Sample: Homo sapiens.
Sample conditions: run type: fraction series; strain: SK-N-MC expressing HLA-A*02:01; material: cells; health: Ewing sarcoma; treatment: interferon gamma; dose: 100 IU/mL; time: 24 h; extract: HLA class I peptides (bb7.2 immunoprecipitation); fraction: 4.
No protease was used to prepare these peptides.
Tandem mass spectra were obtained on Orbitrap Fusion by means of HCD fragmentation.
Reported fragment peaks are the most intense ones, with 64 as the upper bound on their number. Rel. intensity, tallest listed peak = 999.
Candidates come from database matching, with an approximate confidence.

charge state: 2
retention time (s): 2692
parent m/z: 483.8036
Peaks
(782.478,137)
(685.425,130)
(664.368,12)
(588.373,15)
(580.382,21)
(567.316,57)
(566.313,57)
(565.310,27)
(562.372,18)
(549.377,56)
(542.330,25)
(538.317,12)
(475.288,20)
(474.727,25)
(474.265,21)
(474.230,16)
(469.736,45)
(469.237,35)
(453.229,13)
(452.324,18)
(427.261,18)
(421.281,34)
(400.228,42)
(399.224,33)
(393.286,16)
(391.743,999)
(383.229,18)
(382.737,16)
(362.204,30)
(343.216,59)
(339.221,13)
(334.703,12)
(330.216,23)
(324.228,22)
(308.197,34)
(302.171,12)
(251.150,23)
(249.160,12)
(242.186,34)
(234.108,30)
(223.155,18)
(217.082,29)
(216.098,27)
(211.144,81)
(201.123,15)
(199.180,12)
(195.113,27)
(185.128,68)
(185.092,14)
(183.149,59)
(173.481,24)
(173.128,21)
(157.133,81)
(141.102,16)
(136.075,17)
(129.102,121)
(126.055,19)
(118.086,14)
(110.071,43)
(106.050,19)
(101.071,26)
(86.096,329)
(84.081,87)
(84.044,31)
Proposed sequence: IAPPIIKQS - confident
PTMs: none
Error: +1.7 ppm
Matched intensity: 75%
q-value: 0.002
From protein: DNA damage-binding protein 1 (DDB1, Q16531)
Position in protein: 248-256
Species: Homo sapiens
Precursor neutral mass: 965.593 Da
Labelled peaks:
- 84.044: Q-NH3 immonium
- 84.081: K-NH3 immonium
- 86.096: L/I immonium
- 101.071: Q immonium
- 106.050: y1
- 157.133: a2
- 183.149: internal PI-CO
- 185.128: b2
- 195.113: internal PP
- 211.144: internal PI
- 216.098: y2-H2O
- 217.082: y2-NH3
- 234.108: y2
- 242.186: internal IK
- 308.197: internal PPI
- 324.228: internal PII
- 334.703: y6-NH3^2+
- 343.216: y6^2+
- 362.204: y3
- 382.737: y7-H2O^2+
- 383.229: y7-NH3^2+
- 391.743: y7^2+
- 421.281: internal PPII
- 427.261: y8^2+
- 452.324: internal PIIK
- 475.288: y4
- 549.377: internal PPIIK
- 580.382: internal PIIKQ
- 588.373: y5
- 685.425: y6
- 782.478: y7